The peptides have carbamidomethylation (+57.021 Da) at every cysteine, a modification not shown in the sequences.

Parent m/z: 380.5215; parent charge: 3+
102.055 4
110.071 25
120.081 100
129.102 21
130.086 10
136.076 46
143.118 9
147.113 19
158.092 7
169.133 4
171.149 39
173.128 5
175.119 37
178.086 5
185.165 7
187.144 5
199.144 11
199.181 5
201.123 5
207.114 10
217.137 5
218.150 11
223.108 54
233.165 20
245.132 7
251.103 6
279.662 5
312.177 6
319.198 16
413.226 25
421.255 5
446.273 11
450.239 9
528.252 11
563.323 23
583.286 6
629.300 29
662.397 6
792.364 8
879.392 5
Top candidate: unassigned

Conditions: Digested with trypsin. Peptides were fragmented with HCD and the spectra were recorded on Q Exactive Plus.